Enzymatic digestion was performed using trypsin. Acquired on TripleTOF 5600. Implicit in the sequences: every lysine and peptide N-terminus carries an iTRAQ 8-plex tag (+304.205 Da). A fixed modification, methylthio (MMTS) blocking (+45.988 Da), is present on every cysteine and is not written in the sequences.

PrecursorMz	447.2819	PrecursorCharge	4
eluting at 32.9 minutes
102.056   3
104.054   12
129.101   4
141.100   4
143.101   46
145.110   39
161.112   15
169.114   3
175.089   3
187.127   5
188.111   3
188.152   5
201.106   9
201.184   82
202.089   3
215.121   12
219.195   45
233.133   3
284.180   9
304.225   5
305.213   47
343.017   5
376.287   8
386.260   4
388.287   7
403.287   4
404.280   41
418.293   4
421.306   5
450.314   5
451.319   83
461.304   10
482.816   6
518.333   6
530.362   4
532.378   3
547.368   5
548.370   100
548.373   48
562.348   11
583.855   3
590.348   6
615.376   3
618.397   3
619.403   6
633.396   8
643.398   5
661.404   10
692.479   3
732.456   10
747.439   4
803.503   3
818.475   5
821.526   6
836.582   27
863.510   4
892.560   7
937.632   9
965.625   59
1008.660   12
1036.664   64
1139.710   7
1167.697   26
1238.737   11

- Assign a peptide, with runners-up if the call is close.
  VKEAMAPK, probability 99%

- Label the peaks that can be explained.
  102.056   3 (imm(E))
104.054   12 (imm(M))
129.101   4 (?)
141.100   4 (?)
143.101   46 (?)
145.110   39 (?)
161.112   15 (?)
169.114   3 (?)
175.089   3 (?)
187.127   5 (?)
188.111   3 (?)
188.152   5 (?)
201.106   9 (?)
201.184   82 (?)
202.089   3 (?)
215.121   12 (?)
219.195   45 (?)
233.133   3 (?)
284.180   9 (?)
304.225   5 (?)
305.213   47 (cleaved tag)
343.017   5 (?)
376.287   8 (a(1))
386.260   4 (?)
388.287   7 (?)
403.287   4 (?)
404.280   41 (b(1))
418.293   4 (?)
421.306   5 (?)
450.314   5 (?)
451.319   83 (y(1))
461.304   10 (?)
482.816   6 (?)
518.333   6 (?)
530.362   4 (y(2)-H2O)
532.378   3 (?)
547.368   5 (?)
548.370   100 (y(2))
548.373   48 (?)
562.348   11 (internal KE)
583.855   3 (?)
590.348   6 (?)
615.376   3 (?)
618.397   3 (?)
619.403   6 (y(3))
633.396   8 (?)
643.398   5 (?)
661.404   10 (?)
692.479   3 (?)
732.456   10 (?)
747.439   4 (?)
803.503   3 (?)
818.475   5 (?)
821.526   6 (?)
836.582   27 (b(2))
863.510   4 (?)
892.560   7 (?)
937.632   9 (a(3))
965.625   59 (b(3))
1008.660   12 (a(4))
1036.664   64 (b(4))
1139.710   7 (a(5))
1167.697   26 (b(5))
1238.737   11 (b(6))

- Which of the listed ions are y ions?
  y1, y2 and y3.

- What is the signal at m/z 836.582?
  The peak at m/z 836.582 is the ion b(2), which here means the first 2 residues (VK), charge 1+.